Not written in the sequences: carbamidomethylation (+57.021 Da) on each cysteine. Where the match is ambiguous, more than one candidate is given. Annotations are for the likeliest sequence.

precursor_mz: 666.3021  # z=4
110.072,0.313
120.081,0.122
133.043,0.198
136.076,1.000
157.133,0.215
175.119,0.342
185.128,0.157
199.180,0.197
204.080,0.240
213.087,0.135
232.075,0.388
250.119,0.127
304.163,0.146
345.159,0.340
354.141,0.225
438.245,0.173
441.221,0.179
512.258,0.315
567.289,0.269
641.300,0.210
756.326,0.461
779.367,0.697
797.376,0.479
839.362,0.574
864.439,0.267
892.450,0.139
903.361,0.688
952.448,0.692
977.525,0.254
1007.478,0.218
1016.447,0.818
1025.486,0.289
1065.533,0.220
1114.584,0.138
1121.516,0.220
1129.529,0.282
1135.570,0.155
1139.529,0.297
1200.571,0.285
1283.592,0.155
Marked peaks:
- 110.072: imm(H)
- 133.043: imm(C(cam))
- 136.076: imm(Y)
- 157.133: int(AI-CO)
- 175.119: y1
- 185.128: int(AI)
- 204.080: int(CA-CO)
- 213.087: int(PD)
- 232.075: int(CA)
- 304.163: y2
- 345.159: int(CAI)
- 438.245: b4-H2O
- 441.221: y3
- 512.258: y4
- 567.289: b5-H2O
- 641.300: y5
- 756.326: y6
- 779.367: b7-H2O
- 797.376: b7
- 839.362: y7-CH4SO
- 892.450: b8-H2O
- 903.361: y7
- 952.448: y8-CH4SO
- 1007.478: b9-H2O
- 1016.447: y8
- 1025.486: b9
- 1065.533: y9-CH4SO
- 1121.516: b10-H2O
- 1129.529: y9
- 1139.529: b10
- 1200.571: y10
Possible peptides:
  EGLREPDLDNYCAIIM[Oxidation]DEAHER: very high, 99%
Molecular formula: C110H172N32O41S2 | Precursor mass error: -0.2 ppm | Intensity explained: 87% | Bonds covered: 13 of 21 | Neutral mass: 2661.179 Da | Residues whose order the peaks leave open: E1-D7, L8-D9, Y11-C12

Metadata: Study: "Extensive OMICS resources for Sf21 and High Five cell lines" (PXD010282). Species in the dataset: Spodoptera frugiperda and Trichoplusia ni. Sample details: strain: Sf21; material: cells; extract: tryptic peptides, high pH reversed-phase prefractionated; method: MaxQuant Andromeda peak list, HCD FTMS. Proteolytic enzyme: trypsin. The peak lists were processed by MaxQuant, which moves fragments of known charge to their 1+ m/z.